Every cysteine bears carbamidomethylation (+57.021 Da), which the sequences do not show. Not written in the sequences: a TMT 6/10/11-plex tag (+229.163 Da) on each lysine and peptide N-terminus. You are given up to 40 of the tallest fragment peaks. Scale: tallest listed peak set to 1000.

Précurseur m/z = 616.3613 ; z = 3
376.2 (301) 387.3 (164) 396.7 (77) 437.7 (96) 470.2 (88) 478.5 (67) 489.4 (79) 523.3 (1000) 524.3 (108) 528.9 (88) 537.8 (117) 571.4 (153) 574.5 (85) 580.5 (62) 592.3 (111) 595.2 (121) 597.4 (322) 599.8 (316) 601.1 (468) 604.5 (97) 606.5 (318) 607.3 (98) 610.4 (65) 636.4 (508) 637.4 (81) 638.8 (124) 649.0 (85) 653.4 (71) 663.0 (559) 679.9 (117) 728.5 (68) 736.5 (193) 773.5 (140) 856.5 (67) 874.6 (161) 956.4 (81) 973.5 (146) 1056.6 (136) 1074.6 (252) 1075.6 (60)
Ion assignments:
* 376.2 = y1
* 387.3 = y4^2
* 437.7 = b6^2 or y5^2
* 523.3 = y2
* 524.3 = y2 13C
* 528.9 = b8-H2O^2
* 537.8 = b8^2
* 571.4 = b3
* 595.2 = y8^2
* 597.4 = b9-H2O^2
* 606.5 = b9^2
* 610.4 = prec-H2O^3
* 636.4 = y3
* 637.4 = y3 13C
* 638.8 = y9^2
* 663.0 = b10^2
* 736.5 = b11^2
* 773.5 = y4
* 874.6 = y5
* 973.5 = b7
* 1056.6 = b8-H2O
* 1074.6 = b8
* 1075.6 = b8 13C
Suggested sequence: LLDSST[+27.9949]VTHLFK (prob. 70%) / LLDSS[+27.9949]TVTHLFK (prob. 5%)
Precursor neutral mass: 1846.062 Da

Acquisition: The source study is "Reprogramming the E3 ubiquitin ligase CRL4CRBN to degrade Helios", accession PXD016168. This sample is of Homo sapiens origin. Experimental condition: run type: fraction series; strain: Jurkat; material: cells; health: T-cell acute lymphoblastic leukemia cell line; time: 4 hours; tmt channels: vehicle (DMSO) x3, ALV1 1 µM, ALV2 1 µM; fraction: 5. The proteins underwent trypsin digestion. Fragmentation was carried out by CID, with Orbitrap Fusion Lumos as the instrument. Fragments were measured at unit resolution, so match them within 0.5 m/z.